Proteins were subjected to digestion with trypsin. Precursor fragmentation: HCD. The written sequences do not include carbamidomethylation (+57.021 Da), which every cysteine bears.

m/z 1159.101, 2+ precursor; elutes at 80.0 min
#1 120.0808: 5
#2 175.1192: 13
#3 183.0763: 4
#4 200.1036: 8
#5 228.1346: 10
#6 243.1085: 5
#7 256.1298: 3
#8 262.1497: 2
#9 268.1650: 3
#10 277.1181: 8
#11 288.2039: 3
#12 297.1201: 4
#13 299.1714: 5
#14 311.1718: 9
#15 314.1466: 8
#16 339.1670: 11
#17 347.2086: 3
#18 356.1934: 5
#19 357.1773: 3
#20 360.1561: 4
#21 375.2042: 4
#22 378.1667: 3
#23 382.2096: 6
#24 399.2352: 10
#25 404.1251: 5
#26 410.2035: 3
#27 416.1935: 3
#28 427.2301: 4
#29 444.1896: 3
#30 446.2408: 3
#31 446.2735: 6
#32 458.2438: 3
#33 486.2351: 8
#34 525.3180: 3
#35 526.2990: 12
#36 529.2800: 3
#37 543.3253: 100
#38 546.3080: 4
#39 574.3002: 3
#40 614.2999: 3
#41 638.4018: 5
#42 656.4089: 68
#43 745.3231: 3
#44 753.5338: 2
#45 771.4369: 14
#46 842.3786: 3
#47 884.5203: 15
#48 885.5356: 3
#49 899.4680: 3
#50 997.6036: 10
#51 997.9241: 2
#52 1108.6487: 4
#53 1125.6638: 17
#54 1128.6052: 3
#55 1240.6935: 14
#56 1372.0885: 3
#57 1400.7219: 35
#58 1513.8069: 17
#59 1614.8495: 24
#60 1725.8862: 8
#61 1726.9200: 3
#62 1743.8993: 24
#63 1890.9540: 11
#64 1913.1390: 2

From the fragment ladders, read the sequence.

Precursor m/z 1159.101, charge 2+, neutral mass 2316.187 Da.

Take water plus a proton (19.018) as the start and read the y series from the C-terminus:
y1 175.1192: +156.1014 = R
y2 288.2039: +113.0847 = L/I
y4 446.2735: +158.0696 = a gap, perhaps A + S, or G + T
y5 543.3253: +97.0518 = P
y6 656.4089: +113.0836 = L/I
y7 771.4369: +115.0280 = D
y8 884.5203: +113.0834 = L/I
y9 997.6036: +113.0833 = L/I
y10 1125.6638: +128.0602 = Q
y11 1240.6935: +115.0297 = D
y12 1400.7219: +160.0284 = C(+57.02)
y13 1513.8069: +113.0850 = L/I
y14 1614.8495: +101.0426 = T
y15 1743.8993: +129.0498 = E
y16 1890.9540: +147.0547 = F
Delta (MH+ - last y): 426.24 = residues not identified by this step

b series | from N-terminus | start H+ (1.007):
b2 200.1036: +199.0963 = a gap, perhaps A + Q
b 314.1466: +114.0430 = maybe N, or G + G
b 427.2301: +113.0835 = L/I
b 574.3002: +147.0701 = F

Reading, N- to C-terminus: (199.0963 Da)(114.0430 Da)LFETLCDQLLDLP(158.0696 Da)LR (unresolved stretches are given as masses). Any L could be I.

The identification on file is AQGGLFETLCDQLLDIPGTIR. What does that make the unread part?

- AQ: calculated 199.096, observed 199.0963
- GG: calculated 114.043, observed 114.0430
- GT: calculated 158.069, observed 158.0696
Whole peptide: calculated 2316.178 Da, measured 2316.187.

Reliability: 99%
Interpreted peaks: y5 (543.3253); y6 (656.4089); y12 (1400.7219); y14 (1614.8495); y15 (1743.8993); y10 (1125.6638); y13 (1513.8069); y8 (884.5203); y7 (771.4369); y11 (1240.6935); y1 (175.1192); y5-17 (526.2990); y16 (1890.9540); internal GGL (228.1346); y9 (997.6036); a5 (399.2352); internal FE (277.1181); b2 (200.1036); y15-18 (1725.8862); b4 (314.1466); y4 (446.2735); internal QGGL (356.1934); internal CDQ (404.1251); internal QGG (243.1085); immonium F (120.0808); y6-18 (638.4018); internal GGLF (375.2042); b5 (427.2301); a6 (546.3080); internal FET-18 (360.1561); b2-17 (183.0763); b4-17 (297.1201); y5-18 (525.3180); b5-17 (410.2035); internal FET (378.1667); y2 (288.2039); internal PGT (256.1298); internal IPG (268.1650); b9-18 (899.4680); internal DQL (357.1773); b6 (574.3002)